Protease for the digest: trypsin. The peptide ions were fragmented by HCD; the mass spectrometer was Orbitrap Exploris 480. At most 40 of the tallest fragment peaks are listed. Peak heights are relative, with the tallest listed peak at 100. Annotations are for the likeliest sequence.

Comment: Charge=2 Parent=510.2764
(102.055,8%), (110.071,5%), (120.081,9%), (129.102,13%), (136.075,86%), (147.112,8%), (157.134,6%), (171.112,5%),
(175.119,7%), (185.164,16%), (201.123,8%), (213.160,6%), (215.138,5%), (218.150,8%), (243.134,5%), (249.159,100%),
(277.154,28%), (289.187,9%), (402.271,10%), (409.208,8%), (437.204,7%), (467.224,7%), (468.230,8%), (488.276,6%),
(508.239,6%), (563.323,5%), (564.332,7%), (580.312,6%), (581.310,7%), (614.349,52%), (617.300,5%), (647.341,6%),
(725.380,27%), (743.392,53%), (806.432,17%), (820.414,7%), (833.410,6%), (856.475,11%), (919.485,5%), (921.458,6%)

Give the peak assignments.
imm. E (102.055), y1-18 (129.102), imm. Y (136.075), y1 (147.112), y2-17 (201.123), internal-IE-28 (215.138), y2 (218.150), internal-IE (243.134), a2 (249.159), b2 (277.154), y3 (289.187), y4 (402.271), y6 (614.349), y7-18 (725.380), y7 (743.392), y8 (856.475)

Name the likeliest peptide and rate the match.
YIEPDLAAK 0.99

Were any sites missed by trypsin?
Zero missed sites.

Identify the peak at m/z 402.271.
m/z 402.271 = y4; the last 4 residues (LAAK), charge 1+.

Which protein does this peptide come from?
N-(5'-phosphoribosyl)anthranilate isomerase (trpF, Q1MND7, Rhizobium johnstonii), residues 38 to 46; the same sequence is also encoded elsewhere (other genes: 2).